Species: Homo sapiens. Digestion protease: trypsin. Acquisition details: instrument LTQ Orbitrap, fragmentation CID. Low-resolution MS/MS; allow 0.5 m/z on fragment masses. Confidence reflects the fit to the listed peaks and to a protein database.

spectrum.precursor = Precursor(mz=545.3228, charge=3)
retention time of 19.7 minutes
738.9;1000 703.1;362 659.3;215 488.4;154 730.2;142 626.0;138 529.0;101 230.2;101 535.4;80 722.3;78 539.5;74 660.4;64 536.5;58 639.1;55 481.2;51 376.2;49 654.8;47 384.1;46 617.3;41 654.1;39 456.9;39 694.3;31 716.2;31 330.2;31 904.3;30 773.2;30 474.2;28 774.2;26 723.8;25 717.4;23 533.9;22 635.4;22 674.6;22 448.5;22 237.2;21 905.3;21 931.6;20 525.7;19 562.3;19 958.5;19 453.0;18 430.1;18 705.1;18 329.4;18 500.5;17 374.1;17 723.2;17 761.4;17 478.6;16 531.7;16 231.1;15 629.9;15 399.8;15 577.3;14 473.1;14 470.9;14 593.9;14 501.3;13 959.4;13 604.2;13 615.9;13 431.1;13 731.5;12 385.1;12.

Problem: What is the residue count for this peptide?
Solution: Length: 11 residues.

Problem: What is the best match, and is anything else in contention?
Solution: [TMT6plex]-PGPPGSPRPWK[TMT6plex], firm

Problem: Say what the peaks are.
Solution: 330.2 [y3(2+)]; 376.2 [y1]; 384.1 [b2]; 385.1 [b2 13C]; 456.9 [y5(2+)]; 481.2 [b3]; 488.4 [b8(2+)]; 529.0 [y7(2+)]; 626.0 [y9(2+)]; 635.4 [b5]; 659.3 [y3]; 660.4 [y3 13C]; 722.3 [b6]; 723.2 [b6 13C]

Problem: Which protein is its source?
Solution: Chromosome alignment-maintaining phosphoprotein 1 (CHAMP1, Q96JM3), residues 314 to 324.

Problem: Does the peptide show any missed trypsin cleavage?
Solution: Count: 0.